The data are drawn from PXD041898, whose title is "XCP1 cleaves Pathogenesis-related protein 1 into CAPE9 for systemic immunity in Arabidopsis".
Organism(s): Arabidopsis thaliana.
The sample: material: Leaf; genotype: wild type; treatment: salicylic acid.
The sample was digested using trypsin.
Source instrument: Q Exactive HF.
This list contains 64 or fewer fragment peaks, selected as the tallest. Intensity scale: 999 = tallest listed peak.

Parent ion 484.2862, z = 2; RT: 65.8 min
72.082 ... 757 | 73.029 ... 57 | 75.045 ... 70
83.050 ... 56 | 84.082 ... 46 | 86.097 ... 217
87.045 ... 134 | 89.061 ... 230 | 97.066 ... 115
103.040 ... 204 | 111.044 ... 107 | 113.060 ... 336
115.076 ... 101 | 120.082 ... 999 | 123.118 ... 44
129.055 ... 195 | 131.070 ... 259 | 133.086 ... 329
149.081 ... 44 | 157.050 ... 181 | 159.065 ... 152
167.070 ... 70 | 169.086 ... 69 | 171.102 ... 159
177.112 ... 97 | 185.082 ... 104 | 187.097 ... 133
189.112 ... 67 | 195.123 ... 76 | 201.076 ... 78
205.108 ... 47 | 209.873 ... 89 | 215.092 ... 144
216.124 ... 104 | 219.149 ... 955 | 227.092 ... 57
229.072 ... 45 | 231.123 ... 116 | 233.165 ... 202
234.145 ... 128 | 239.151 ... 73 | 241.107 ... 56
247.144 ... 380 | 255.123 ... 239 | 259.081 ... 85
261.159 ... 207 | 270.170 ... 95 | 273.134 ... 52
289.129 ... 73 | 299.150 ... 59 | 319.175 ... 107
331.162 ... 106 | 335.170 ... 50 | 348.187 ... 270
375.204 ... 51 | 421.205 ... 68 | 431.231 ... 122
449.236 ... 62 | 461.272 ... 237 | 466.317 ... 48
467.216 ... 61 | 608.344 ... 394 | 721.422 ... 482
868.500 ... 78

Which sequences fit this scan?
  VFLFLNSK, 99%

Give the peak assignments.
234.145  y2
348.187  y3
461.272  y4
608.344  y5
721.422  y6
868.500  y7
247.144  b2
331.162  y3-NH3
219.149  a2
233.165  int(FL-CO)
261.159  int(FL)
375.204  int(FLN)
72.082  immonium V
84.082  immonium K-NH3
86.097  immonium L/I
120.082  immonium F

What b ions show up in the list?
b2.

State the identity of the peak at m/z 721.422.
m/z: 721.422 | Ion: y6 | Description: the last 6 residues (LFLNSK), charge 1+

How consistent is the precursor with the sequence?
Calculation gives m/z 484.2842, hence an error of +4.1 ppm.